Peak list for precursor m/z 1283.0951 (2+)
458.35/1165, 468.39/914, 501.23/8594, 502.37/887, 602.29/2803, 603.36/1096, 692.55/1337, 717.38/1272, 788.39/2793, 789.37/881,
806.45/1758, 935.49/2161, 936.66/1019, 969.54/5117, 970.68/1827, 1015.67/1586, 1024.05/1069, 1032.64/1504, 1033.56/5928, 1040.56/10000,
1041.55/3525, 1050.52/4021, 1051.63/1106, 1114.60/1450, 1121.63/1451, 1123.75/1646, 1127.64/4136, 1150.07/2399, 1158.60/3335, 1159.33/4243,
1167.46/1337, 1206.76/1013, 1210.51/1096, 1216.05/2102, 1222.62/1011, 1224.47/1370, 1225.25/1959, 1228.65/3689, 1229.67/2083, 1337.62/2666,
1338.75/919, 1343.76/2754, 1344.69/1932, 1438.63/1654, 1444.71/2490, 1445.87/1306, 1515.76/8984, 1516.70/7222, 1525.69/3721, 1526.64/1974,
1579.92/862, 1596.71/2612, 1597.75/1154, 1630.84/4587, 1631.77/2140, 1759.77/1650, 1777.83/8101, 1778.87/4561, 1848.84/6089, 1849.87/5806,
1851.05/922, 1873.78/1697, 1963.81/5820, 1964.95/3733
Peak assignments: 501.23: y5 | 602.29: y6 +T | 717.38: y7 +D | 788.39: y8 +A | 935.49: y9 +F | 1050.52: y10 +D | 1121.63: y11 +A | 1222.62: y12 +T | 1337.62: y13 +D | 1438.63: y14 +T | 1525.69: y15 +S | 1596.71: y16 +A | 1759.77: y17 +Y | 1873.78: y18 +N | 458.35: b2 +(+229.16)-DI | 692.55: b4 +SF | 806.45: b5 +N | 969.54: b6 +Y | 1040.56: b7 +A | 1127.64: b8 +S | 1228.65: b9 +T | 1343.76: b10 +D | 1444.71: b11 +T | 1515.76: b12 +A | 1630.84: b13 +D | 1777.83: b14 +F | 1848.84: b15 +A | 1963.81: b16 +D | 1210.51: b9-H2O | 502.37: y5 13C | 603.36: y6 13C | 936.66: y9 13C | 970.68: b6 13C | 1041.55: b7 13C | 1051.63: y10 13C | 1229.67: b9 13C | 1338.75: y13 13C | 1344.69: b10 13C | 1445.87: b11 13C | 1516.70: b12 13C | 1526.64: y15 13C | 1597.75: y16 13C | 1631.77: b13 13C | 1778.87: b14 13C | 1849.87: b15 13C | 1964.95: b16 13C
Interpretation: (+229.16)-DISFNYASTDTADFADTPTANV [99%]
Calculated mass: 2564.1757 Da
Cleavages seen: 15 of 21
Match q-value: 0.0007
From protein: Ribulose bisphosphate carboxylase large chain (PCAL00307_LOCUS749, A0A7S3ZJL7)
Protein positions: 467-488
Protein's organism: Pelagomonas calceolata
Residues whose order the peaks leave open: D1-I2, S3-F4, P18-V22

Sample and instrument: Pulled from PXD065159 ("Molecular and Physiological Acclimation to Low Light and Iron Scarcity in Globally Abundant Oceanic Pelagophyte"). Origin (species): Pelagomonas calceolata. Proteins were subjected to digestion with trypsin. Run on LTQ Orbitrap Velos, fragmented with CID. Fragment masses are of low resolution, good to about 0.5 m/z.